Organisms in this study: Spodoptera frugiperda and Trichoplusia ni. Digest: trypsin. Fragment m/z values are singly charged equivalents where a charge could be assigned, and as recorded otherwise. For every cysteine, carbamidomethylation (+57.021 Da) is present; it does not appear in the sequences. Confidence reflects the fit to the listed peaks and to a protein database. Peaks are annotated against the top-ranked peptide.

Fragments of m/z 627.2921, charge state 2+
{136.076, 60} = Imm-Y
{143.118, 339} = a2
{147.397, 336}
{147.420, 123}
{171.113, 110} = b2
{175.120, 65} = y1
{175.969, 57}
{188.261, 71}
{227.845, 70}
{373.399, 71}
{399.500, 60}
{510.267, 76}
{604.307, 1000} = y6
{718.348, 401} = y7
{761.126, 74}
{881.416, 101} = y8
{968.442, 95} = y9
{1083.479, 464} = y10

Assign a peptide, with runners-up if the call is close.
{"GIDSYNPGTSSR": "almost certain"}

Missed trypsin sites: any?
No, none.

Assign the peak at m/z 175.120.
m/z 175.120 is assigned as y1, that is, the last residue (R), charge 1+.

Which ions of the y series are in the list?
y1, y6, y7, y8, y9 and y10.

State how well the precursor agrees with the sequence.
The calculated m/z equals 627.2915; accordingly, the error equals +1.0 ppm.